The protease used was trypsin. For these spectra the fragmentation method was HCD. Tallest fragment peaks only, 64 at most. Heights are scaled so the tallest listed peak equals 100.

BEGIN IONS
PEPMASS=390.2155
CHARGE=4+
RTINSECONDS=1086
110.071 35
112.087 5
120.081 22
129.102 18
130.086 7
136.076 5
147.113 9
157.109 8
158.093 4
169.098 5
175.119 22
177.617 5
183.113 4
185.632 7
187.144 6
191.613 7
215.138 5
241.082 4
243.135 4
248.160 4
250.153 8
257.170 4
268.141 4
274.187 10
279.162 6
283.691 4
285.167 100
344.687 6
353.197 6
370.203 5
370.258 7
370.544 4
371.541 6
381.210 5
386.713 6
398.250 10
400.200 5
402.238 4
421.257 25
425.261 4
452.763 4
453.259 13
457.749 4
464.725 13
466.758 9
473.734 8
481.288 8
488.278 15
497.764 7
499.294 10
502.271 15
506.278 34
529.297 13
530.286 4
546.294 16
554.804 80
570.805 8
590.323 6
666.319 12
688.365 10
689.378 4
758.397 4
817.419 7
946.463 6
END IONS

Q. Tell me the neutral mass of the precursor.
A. Computed: 1556.833 Da. Method: (m/z − 1.00728) × 4.

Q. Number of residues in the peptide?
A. Number of residues: 13.

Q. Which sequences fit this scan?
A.
1. RQITIEEGEQRAK, probability 99%

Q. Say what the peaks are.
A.
112.087: R-NH3 immonium
129.102: y1-H2O
130.086: y1-NH3
147.113: y1
250.153: b4 2+
257.170: a2
268.141: b2-NH3
285.167: b2
344.687: y6 2+
370.258: a3
398.250: b3
400.200: y7-H2O 2+
464.725: y8-H2O 2+
473.734: y8 2+
481.288: b4-H2O
499.294: b4
530.286: y9 2+
688.365: y6
817.419: y7
946.463: y8

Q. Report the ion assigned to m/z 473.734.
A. Peak at m/z 473.734, assigned y8 2+: the last 8 residues (EEGEQRAK), charge 2+.

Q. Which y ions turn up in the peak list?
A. y1, y6, y7, y8 and y9.

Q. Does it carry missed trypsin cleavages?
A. n = 2; after R1 and R11.